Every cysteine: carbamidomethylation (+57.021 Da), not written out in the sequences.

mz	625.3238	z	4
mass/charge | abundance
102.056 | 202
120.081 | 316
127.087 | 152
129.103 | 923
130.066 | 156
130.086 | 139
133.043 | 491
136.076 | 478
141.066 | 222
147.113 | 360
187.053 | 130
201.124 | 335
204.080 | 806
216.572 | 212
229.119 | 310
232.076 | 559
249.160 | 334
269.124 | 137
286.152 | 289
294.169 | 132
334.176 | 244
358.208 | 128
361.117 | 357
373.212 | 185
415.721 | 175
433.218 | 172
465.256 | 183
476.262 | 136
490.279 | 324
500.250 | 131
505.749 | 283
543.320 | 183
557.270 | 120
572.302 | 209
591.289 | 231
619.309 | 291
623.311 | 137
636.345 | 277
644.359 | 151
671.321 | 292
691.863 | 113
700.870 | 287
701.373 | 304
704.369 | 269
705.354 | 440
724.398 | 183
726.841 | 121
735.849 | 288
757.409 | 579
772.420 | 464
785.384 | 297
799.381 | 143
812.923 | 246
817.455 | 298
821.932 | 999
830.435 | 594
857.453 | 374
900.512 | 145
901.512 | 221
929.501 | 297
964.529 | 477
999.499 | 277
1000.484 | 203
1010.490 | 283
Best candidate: GRLYPWGVVEVENPEHNDFLK (fairly high, 90%)
PTMs: none
Molecular formula: C115H168N30O33
Calculated mass: 2497.2390 Da
Intensity explained: 34%
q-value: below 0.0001
Organism: Mus musculus
Measured neutral mass: 2497.266 Da
Interpreted peaks: 102.056 imm E; 120.081 imm F; 129.103 y1-H2O; 130.086 y1-NH3; 136.076 imm Y; 147.113 y1; 294.169 b5++; 415.721 b7++; 465.256 b8++; 490.279 b4; 500.250 y8++; 557.270 y9++; 619.309 y5-NH3; 636.345 y5; 671.321 y11++; 726.841 y12-H2O++; 735.849 y12++; 785.384 y13++; 830.435 b7; 901.512 a8; 929.501 b8; 999.499 y8

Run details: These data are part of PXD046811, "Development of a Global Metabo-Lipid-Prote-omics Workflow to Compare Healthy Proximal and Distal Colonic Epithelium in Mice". The origin of the sample is Mus musculus. Conditions of this sample: genotype: wild type; health: healthy. The peptides come from proteins digested with trypsin. Instrument used: Q Exactive HF-X. Fragmentation used: HCD.